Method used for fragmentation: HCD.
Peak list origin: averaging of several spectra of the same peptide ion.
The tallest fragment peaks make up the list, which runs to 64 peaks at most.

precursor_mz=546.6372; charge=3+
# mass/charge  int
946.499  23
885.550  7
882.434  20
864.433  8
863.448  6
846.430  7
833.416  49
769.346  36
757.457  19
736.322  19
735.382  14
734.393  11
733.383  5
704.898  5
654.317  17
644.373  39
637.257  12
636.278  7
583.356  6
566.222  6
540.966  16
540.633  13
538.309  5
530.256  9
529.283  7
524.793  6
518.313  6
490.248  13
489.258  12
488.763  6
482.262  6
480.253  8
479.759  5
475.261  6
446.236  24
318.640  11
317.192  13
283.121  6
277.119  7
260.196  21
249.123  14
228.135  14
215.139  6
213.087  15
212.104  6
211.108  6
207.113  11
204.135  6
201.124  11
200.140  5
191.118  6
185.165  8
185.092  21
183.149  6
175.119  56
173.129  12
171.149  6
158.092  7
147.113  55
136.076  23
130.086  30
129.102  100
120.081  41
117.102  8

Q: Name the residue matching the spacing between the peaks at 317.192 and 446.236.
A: That is a gap of 129.044, so it matches glutamate (E) (residue mass 129.043).

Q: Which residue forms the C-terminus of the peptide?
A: Arginine [R].

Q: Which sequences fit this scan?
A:
#1 QTESHAVKIVVEAAR: 99%

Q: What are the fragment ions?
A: 175.119 = y_1; 644.373 = y_6; 446.236 = y_4; 757.457 = y_7; 736.322 = b_7-NH3; 540.966 = prec-NH3+++; 213.087 = b_2-NH3; 540.633 = prec-H2O+++; 317.192 = y_3; 489.258 = b_9-NH3++; 637.257 = b_6-NH3; 318.640 = b_6-H2O++; 636.278 = b_6-H2O; 885.550 = y_8; 158.092 = y_1-NH3; 488.763 = b_9-H2O++; 566.222 = b_5-NH3; 283.121 = b_5-H2O++; 212.104 = b_2-H2O; 704.898 = y_13++

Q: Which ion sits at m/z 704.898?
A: The ion at m/z 704.898 is y_13++, corresponding to the last 13 residues (ESHAVKIVVEAAR), charge 2+.

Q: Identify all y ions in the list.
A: y1, y3, y4, y6, y7, y8 and y13.